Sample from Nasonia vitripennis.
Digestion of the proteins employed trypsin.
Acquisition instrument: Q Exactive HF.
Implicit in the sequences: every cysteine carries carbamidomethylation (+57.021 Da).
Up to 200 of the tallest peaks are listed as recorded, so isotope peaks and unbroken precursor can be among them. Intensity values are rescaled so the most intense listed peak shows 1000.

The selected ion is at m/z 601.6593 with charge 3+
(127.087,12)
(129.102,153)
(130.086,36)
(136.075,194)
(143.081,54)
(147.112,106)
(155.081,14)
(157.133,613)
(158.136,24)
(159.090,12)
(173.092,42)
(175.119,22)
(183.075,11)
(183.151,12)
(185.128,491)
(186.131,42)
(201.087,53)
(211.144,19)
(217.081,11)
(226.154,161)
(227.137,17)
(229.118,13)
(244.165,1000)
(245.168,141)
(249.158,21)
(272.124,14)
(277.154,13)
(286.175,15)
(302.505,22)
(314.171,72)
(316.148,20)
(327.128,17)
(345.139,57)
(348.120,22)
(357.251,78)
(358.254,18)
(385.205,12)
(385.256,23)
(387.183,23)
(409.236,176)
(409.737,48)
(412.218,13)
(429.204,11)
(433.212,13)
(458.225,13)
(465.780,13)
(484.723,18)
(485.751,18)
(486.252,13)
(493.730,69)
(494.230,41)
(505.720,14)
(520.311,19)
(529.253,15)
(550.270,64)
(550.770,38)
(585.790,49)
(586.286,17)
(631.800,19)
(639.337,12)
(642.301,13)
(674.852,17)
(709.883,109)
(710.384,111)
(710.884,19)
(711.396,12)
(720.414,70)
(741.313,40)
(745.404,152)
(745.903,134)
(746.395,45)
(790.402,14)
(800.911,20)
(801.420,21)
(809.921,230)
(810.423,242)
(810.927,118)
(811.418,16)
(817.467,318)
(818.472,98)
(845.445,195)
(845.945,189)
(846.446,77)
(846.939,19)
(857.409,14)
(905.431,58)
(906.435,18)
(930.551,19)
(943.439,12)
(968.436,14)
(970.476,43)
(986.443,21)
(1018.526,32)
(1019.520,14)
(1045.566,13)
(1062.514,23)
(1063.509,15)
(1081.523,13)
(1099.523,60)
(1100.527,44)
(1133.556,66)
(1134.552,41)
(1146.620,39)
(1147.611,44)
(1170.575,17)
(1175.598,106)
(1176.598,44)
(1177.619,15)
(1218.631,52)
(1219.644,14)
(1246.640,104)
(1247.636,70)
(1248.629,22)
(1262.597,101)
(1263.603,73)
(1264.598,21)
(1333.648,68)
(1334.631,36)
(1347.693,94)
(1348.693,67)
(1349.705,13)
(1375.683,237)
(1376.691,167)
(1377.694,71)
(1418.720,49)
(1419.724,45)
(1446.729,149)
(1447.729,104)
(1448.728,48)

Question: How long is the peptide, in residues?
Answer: It has 16 residues.

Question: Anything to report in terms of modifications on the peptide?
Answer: Negative.

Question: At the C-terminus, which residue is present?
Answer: K, that is, lysine.

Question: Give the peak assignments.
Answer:
147.112 → y1
244.165 → y2
357.251 → y3
520.311 → y4
709.883 → y12++
745.404 → y13++
809.921 → y14++
845.445 → y15++
185.128 → b2
314.171 → b3
385.205 → b4
529.253 → b6
943.439 → b9
1170.575 → b11
585.790 → b11++
1446.729 → b13
129.102 → y1-H2O
130.086 → y1-NH3
226.154 → y2-H2O
227.137 → y2-NH3
800.911 → y14-H2O++
157.133 → a2
286.175 → a3
1418.720 → a13
173.092 → int AE-CO
183.075 → int AE-H2O
183.151 → int IP-CO
201.087 → int AE
211.144 → int IP
217.081 → int SE
229.118 → int EV
249.158 → int LY-CO
272.124 → int AEA
277.154 → int LY
136.075 → immonium Y
158.136 → a2 isotope
186.131 → b2 isotope
245.168 → y2 isotope
358.254 → y3 isotope
586.286 → b11++ isotope
710.384 → y12++ isotope
710.884 → y12++ 2nd isotope
745.903 → y13++ isotope
801.420 → y14-H2O++ isotope
810.423 → y14++ isotope
810.927 → y14++ 2nd isotope
845.945 → y15++ isotope
846.446 → y15++ 2nd isotope
1419.724 → a13 isotope
1447.729 → b13 isotope
1448.728 → b13 2nd isotope

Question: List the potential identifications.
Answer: LAEAGSEREVQLYIPK
Reliability: firm, 99%
Could also be: n/a
Likely also present: AASDIAMTDLPPTHPIR, 3+, precursor 602.65. Ions: b2 143.081, y1 175.119, b4 345.139, y3 385.256, b5 458.225, y6 720.414, y7 817.467, y8 930.551, y10 1146.620, y12 1348.693